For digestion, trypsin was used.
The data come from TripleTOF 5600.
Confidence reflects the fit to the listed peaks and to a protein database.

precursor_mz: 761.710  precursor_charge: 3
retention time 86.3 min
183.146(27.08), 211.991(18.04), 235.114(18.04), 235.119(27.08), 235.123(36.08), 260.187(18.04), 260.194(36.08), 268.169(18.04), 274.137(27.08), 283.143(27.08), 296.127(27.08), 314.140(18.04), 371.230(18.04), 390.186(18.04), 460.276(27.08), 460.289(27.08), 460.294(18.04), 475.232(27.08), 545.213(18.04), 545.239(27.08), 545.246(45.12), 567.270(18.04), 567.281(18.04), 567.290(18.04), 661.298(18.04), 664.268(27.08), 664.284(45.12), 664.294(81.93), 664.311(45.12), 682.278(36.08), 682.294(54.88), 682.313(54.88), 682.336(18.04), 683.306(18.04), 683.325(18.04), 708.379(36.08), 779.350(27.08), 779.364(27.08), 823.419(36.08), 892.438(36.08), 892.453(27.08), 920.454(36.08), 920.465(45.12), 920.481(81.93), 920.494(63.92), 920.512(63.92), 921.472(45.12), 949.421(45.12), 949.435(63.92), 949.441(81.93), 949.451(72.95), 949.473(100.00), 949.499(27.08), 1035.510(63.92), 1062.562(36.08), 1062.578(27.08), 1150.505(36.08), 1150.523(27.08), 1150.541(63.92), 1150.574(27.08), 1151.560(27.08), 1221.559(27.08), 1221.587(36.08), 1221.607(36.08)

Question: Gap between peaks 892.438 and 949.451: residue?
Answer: Peak-to-peak difference 57.013; matches glycine (G), residue mass 57.021.

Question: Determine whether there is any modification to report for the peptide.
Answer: No.

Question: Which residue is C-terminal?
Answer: It is lysine (K).

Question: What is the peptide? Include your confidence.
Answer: {"HPGGAFDPLGLADDPDTFAELK": "confident"}

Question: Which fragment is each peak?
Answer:
235.119,b2
260.194,y2
371.230,y3-18
460.276,y4
475.232,b10^2+
545.239,internal PGGAFD
567.270,b6
567.290,b12^2+
664.284,b7-18
682.294,b7
682.313,b14^2+
708.379,y6
779.350,b8
823.419,y7
892.438,b9
920.465,y8
949.451,b10
1035.510,y9
1150.523,y10
1221.559,y11

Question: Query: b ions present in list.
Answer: b2, b6, b7, b8, b9, b10, b12 and b14.

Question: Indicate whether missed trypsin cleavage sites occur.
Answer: No, none.

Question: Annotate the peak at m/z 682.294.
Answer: m/z 682.294 is b7: the first 7 residues (HPGGAFD), charge 1+.